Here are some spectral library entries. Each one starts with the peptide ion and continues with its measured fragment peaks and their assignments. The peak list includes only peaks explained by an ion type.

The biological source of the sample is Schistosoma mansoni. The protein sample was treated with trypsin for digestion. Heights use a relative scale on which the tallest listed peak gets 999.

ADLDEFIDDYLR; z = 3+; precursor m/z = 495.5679
120.081 634 Imm-F
136.076 230 Imm-Y
159.077 27 a2
175.119 203 y1
187.072 75 b2
201.124 37 int(DL-CO)
229.119 136 int(DL)
245.077 102 int(DE)
271.177 43 y2-NH3
288.204 115 y2
358.163 51 int(LDE)
394.124 38 int(DDY)
415.183 49 b4
434.239 34 y3-NH3
451.266 324 y3
566.293 270 y4
681.321 999 y5
794.404 58 y6
941.468 42 y7
Probability correct: 99%

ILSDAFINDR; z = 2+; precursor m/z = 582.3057
86.097 999 Imm-L/I
120.081 28 Imm-F
175.119 133 y1
199.180 416 a2
201.123 22 int(LS)
203.066 19 int(SD)
227.175 123 b2
230.077 16 int(ND)
274.103 41 int(SDA)
314.207 15 b3
316.150 17 int(LSD)
387.162 30 y3-NH3
387.187 12 int(LSDA)
404.189 45 y3
421.172 28 int(SDAF)
500.245 10 y4-NH3
517.274 99 y4
664.342 153 y5
735.378 353 y6
850.403 137 y7
919.426 20 y8-H2O
920.415 37 y8-NH3
937.437 891 y8
1050.521 134 y9
Probability correct: 99%

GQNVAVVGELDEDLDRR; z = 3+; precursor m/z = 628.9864
143.118 123 int(VA-CO)
169.061 328 b2-NH3
171.113 198 int(VA)
175.119 378 y1
186.087 569 b2
186.124 227 int(NV-CO)
214.119 183 int(NV)
283.104 197 b3-NH3
285.155 208 int(NVA)
300.130 286 b3
313.209 111 y2-H2O
331.220 524 y2
371.204 65 a4
384.224 79 int(NVAV)
399.196 86 b4
541.321 117 y4-H2O
559.331 118 y4
786.381 95 y6-NH3
803.395 235 y6
901.403 133 y7-NH3
1200.558 220 y10-NH3
1217.564 200 y10
1299.611 64 y11-NH3
1316.641 348 y11
1415.712 444 y12
1486.752 999 y13
1585.814 164 y14
1699.863 431 y15
Probability correct: 99%

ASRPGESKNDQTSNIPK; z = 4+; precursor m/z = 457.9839
129.102 609 y1-H2O
130.086 149 y1-NH3
147.113 277 y1
159.077 55 b2
226.155 184 y2-H2O
244.166 999 y2
315.178 160 b3
471.294 57 y4
558.325 101 y5
598.297 99 b6
659.374 100 y6
Probability correct: 99%